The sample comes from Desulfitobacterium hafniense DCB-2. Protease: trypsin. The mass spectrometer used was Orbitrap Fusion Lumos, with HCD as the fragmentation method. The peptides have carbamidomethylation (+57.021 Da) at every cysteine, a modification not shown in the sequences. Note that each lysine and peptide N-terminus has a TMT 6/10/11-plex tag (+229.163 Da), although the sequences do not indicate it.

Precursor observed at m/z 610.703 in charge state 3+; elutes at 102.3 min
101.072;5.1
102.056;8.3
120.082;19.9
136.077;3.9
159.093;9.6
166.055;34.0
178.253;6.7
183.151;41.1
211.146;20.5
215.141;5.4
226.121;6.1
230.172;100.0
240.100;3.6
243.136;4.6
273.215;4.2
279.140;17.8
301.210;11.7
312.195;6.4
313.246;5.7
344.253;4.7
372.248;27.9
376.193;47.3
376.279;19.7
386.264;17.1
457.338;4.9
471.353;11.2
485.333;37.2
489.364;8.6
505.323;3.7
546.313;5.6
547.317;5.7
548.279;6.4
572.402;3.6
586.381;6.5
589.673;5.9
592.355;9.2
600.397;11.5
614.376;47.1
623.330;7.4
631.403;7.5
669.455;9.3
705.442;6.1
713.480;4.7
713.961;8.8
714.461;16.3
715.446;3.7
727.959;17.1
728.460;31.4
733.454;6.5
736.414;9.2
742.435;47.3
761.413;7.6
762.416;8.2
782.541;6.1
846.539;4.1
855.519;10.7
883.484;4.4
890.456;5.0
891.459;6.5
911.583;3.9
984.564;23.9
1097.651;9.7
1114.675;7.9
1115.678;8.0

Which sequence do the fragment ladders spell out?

The precursor is at m/z 610.703, its charge is 3+, and its neutral mass is 1829.087 Da.

y ions: C-terminus first, starting mass water plus a proton (19.018):
y1 166.055: +147.037 = M(+15.99)
y2 279.140: +113.085 = L/I
y3 376.193: +97.053 = P
y4 733.454: +357.261 = K(+229.16)
y5 846.539: +113.085 = L/I
Remainder from the last y ion to MH+: 983.56 = a gap of unknown composition

Take a proton (1.007) as the start and read the b series from the N-terminus:
b1 301.210: +300.203 = A with the terminal +229.16
b2 372.248: +71.038 = A
b3 485.333: +113.085 = L/I
b4 614.376: +129.043 = E
b5 742.435: +128.059 = Q
b6 855.519: +113.084 = L/I
b7 984.564: +129.045 = E
b8 1097.651: +113.087 = L/I

matched_peptide = AALEQLELKPIM(ox); calculated_mass = 1829.074 Da. The steps do not tell L from I, so the letters chosen there are not shown by the ladders.

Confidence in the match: firm
Peak assignments:
intact tag	230.172
y3	376.193
b5	742.435
b4	614.376
PI-CO internal	183.151
b3	485.333
y1	166.055
b2	372.248
b7	984.564
PI internal	211.146
y2	279.140
b9 2+	727.959
b1	301.210
ELK internal	600.397
LK internal	471.353
b6	855.519
b8	1097.651
y4-CH4SO	669.455
imm(E)	102.056
a4	586.381
y4	733.454
y3-CH4SO	312.195
y5-CH4SO	782.541
y2-CH4SO	215.141
imm(Q)	101.072
a3	457.338
a2	344.253
LELK internal	713.480
LE internal	243.136
a1	273.215
y5	846.539
y6-CH4SO	911.583
y4-H2O	715.446